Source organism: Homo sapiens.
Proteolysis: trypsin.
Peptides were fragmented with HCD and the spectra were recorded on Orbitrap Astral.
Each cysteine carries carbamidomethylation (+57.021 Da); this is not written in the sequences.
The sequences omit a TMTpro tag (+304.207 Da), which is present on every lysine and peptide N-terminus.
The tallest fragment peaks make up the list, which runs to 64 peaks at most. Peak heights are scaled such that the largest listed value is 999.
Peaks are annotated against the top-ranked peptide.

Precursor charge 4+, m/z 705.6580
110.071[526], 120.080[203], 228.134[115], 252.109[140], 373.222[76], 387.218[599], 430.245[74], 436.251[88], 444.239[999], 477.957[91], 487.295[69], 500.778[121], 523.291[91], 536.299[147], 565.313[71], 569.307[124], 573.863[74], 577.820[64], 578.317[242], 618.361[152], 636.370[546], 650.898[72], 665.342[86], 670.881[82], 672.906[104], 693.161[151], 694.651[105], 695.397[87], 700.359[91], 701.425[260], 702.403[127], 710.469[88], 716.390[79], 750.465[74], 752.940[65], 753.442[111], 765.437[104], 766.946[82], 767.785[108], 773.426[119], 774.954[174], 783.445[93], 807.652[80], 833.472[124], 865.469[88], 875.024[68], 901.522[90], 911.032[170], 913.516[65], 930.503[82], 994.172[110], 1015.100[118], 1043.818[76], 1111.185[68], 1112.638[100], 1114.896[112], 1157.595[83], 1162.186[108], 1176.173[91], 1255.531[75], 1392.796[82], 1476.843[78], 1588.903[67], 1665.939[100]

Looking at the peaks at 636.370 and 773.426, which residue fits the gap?
Difference 137.056, in line with histidine (H) (residue mass 137.059).

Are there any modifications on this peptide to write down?
Nope.

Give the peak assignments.
mz,ion
110.071,imm. H
120.080,imm. F
228.134,internal-NL
252.109,internal-HN
387.218,b4^2+
436.251,b1
444.239,b5^2+
500.778,b6^2+
523.291,b2
536.299,b7^2+
573.863,y7^2+
577.820,b8-18^2+
578.317,b8-17^2+
618.361,b3-18
636.370,b3
672.906,y9^2+
701.425,y10^2+
773.426,b4
774.954,y11^2+
875.024,y13^2+
901.522,y14-18^2+
1015.100,y16-18^2+

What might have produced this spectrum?
MSLHNLATVFGPTLLRPSEK (99%)

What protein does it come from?
Breakpoint cluster region protein (BCR, P11274), residues 1198 to 1217.

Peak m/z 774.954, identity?
The peak at m/z 774.954 is y11^2+: the last 11 residues (FGPTLLRPSEK), charge 2+.

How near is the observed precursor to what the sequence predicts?
We calculate m/z 705.6579, so the error is +0.2 ppm.

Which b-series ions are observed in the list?
b1, b2, b3, b4, b5, b6 and b7.